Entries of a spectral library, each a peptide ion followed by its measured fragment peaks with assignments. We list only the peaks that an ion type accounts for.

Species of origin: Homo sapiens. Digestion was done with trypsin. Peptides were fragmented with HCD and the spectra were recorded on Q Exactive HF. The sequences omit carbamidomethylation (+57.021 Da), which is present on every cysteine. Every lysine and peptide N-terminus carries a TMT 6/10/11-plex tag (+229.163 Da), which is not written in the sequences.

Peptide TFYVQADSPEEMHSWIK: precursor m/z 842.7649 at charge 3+
110.072 ... 100 <imm. H>
120.081 ... 15 <imm. F>
136.076 ... 21 <imm. Y>
159.092 ... 4 <imm. W>
185.092 ... 5 <int(SP)>
199.108 ... 9 <int(PE-CO)>
225.098 ... 11 <int(HS)>
227.103 ... 17 <int(PE)>
230.170 ... 68 <whole tag>
269.107 ... 9 <int(MH)>
274.119 ... 4 <int(SW)>
303.223 ... 6 <a1>
331.218 ... 15 <b1>
356.146 ... 14 <int(PEE)>
376.276 ... 60 <y1>
441.264 ... 4 <y5-H2O++>
450.291 ... 5 <a2>
478.286 ... 21 <b2>
489.360 ... 30 <y2>
613.355 ... 10 <a3>
641.350 ... 49 <b3>
675.440 ... 27 <y3>
712.423 ... 5 <a4>
740.418 ... 35 <b4>
762.471 ... 42 <y4>
868.477 ... 20 <b5>
899.530 ... 12 <y5>
939.514 ... 8 <b6>
1054.540 ... 23 <b7>
1123.562 ... 5 <b8-H2O>
1141.571 ... 16 <b8>
ID confidence: 99%

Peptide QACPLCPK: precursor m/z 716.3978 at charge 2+
133.043 ... 4 <imm. C(cam)>
230.170 ... 100 <whole tag>
330.234 ... 23 <a1>
358.229 ... 41 <b1>
371.175 ... 12 <int(CPL)>
376.276 ... 31 <y1>
401.271 ... 9 <a2>
429.266 ... 22 <b2>
473.329 ... 59 <y2>
561.302 ... 20 <a3>
589.297 ... 29 <b3>
633.359 ... 17 <y3>
771.438 ... 8 <a5>
799.434 ... 13 <b5>
843.496 ... 22 <y5>
931.469 ... 12 <a6>
959.467 ... 10 <b6>
1003.529 ... 5 <y6>
1074.565 ... 4 <y7>
ID confidence: 99%

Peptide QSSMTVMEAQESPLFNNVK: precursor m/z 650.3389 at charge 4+
120.081 ... 52 <imm. F>
157.097 ... 4 <int(SP-CO)>
183.149 ... 20 <int(PL-CO)>
185.092 ... 5 <int(SP)>
200.103 ... 9 <int(AQ)>
211.144 ... 14 <int(PL)>
230.170 ... 50 <whole tag>
233.096 ... 6 <int(MT)>
240.098 ... 4 <int(QE-H2O)>
258.109 ... 7 <int(QE)>
261.090 ... 14 <int(ME)>
262.119 ... 5 <int(FN)>
311.135 ... 6 <int(EAQ-H2O)>
329.146 ... 4 <int(EAQ)>
330.234 ... 4 <a1>
358.229 ... 12 <b1>
376.276 ... 100 <y1>
445.261 ... 9 <b2>
475.344 ... 26 <y2>
514.283 ... 8 <b3-H2O>
532.293 ... 28 <b3>
589.388 ... 15 <y3>
635.338 ... 9 <a4>
663.334 ... 31 <b4>
686.403 ... 10 <y4-NH3>
703.430 ... 16 <y4>
736.386 ... 10 <a5>
746.371 ... 47 <b5-H2O>
764.381 ... 52 <b5>
833.473 ... 7 <y5-NH3>
835.455 ... 8 <a6>
845.438 ... 11 <b6-H2O>
850.498 ... 13 <y5>
863.449 ... 37 <b6>
994.490 ... 11 <b7>
1060.635 ... 7 <y7>
1123.533 ... 8 <b8>
ID confidence: 99%